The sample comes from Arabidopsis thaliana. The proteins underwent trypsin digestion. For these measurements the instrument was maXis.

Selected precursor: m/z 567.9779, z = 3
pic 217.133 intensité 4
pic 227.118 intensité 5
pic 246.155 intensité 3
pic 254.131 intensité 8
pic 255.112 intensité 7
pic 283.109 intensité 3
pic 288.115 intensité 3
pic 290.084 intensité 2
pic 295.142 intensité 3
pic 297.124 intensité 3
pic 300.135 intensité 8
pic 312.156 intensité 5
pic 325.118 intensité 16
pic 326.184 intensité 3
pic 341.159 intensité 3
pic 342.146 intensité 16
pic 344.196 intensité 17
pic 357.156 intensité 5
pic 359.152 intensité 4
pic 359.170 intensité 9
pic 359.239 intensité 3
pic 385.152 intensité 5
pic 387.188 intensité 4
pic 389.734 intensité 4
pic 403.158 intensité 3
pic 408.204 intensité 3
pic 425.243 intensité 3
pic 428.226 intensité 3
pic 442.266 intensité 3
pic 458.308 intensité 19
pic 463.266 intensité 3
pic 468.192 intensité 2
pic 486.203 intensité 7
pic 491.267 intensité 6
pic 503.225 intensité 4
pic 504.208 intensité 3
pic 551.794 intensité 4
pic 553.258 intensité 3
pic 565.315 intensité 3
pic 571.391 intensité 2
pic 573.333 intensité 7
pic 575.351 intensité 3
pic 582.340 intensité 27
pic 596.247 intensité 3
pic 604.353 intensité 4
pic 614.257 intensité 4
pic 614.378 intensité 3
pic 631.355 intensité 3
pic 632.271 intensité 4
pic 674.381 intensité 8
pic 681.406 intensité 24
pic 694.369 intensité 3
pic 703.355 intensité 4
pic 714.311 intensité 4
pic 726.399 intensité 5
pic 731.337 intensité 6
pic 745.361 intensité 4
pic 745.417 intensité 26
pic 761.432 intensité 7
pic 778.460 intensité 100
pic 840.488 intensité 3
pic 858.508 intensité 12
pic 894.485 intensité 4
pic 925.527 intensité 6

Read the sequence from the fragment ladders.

The precursor at m/z 567.9779, charge 3+, has a neutral mass of 1700.912 Da.

y series, C-terminal residue first, counted from water plus a proton (19.018):
y2 246.155: +227.137 = a gap that could be A + R, or L/I + N, or Q + V
y3 359.239: +113.084 = L/I
y4 458.308: +99.069 = V
y5 573.333: +115.025 = D
y6 674.381: +101.048 = T
y7 745.417: +71.036 = A
y8 858.508: +113.091 = L/I
Step from the last y ion to MH+: 843.41 = residues left unassigned

b series, N-terminal residue first, counted from a proton (1.007):
b2 290.084: +289.077 = a gap that could be C(+57.02) + E
b3 403.158: +113.074 = L/I
b4 504.208: +101.050 = T
b5 632.271: +128.063 = Q
b6 731.337: +99.066 = V

Across the two ladders, b 731.337 to the complement of y 858.508: 113.08 = L/I

From these steps alone: [gap 289.077]LTQVLLATDVL[gap 227.137]. L = Leu or Ile.

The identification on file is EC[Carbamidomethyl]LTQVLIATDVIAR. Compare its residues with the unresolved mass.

EC[Carbamidomethyl] weighs 289.073, for the gap of 289.077.
AR weighs 227.138, for the gap of 227.137.
Peptide mass: 1700.913 Da (calculated).

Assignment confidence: very strong, 99%
Peak annotations: 246.155 y2, 290.084 b2, 359.239 y3, 385.152 b3-H2O, 387.188 int. ATDV, 403.158 b3, 442.266 int. LTQV, 458.308 y4, 486.203 b4-H2O, 503.225 int. C[Carbamidomethyl]LTQ, 504.208 b4, 573.333 y5, 614.257 b5-H2O, 632.271 b5, 674.381 y6, 714.311 b6-NH3, 731.337 b6, 745.417 y7, 840.488 y8-H2O, 858.508 y8
Probable second peptide in the scan: NPFPVFFLR (2+), giving 359.170 b3, 582.340 y4, 681.406 y5, 778.460 y6, 925.527 y7